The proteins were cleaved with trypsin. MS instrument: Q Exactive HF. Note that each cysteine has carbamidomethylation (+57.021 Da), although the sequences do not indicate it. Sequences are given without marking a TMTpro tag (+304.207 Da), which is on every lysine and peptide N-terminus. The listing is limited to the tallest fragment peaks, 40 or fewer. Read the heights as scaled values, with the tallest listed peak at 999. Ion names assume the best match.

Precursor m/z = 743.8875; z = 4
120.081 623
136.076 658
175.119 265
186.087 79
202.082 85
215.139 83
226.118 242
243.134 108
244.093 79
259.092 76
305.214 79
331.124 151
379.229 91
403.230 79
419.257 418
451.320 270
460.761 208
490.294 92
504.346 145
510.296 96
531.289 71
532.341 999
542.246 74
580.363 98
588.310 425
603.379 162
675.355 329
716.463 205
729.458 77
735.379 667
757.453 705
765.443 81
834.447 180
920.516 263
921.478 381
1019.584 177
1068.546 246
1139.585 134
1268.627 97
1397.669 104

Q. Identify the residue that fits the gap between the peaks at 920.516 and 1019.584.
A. A gap of 99.068 fits valine (V), residue mass 99.068.

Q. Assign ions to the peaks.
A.
y1+ 175.119
y3+ 403.230
y4+ 531.289
y5+ 588.310
y6+ 735.379
y7+ 834.447
y8+ 921.478
y9+ 1068.546
y10+ 1139.585
y11+ 1268.627
y12+ 1397.669
b1+ 419.257
b2+ 532.341
b4+ 757.453
b5+ 920.516
b6+ 1019.584
a2+ 504.346
a4+ 729.458
internal GQ 186.087
internal SN 202.082
internal EL-CO 215.139
internal PQ 226.118
internal EL 243.134
internal NE 244.093
internal EE 259.092
internal SNE 331.124
imm. F 120.081
imm. Y 136.076
cleaved tag 305.214

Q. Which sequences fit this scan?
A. NLPQYVSNELLEEAFSVFGQVER - secure, 99%

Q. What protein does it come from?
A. Non-POU domain-containing octamer-binding protein (Nono, Q99K48), residues 156 to 178.

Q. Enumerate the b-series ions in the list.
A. b1, b2, b4, b5 and b6.

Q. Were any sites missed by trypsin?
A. No missed cleavages.

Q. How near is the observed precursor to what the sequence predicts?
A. Calc. m/z 743.8886, error -1.4 ppm.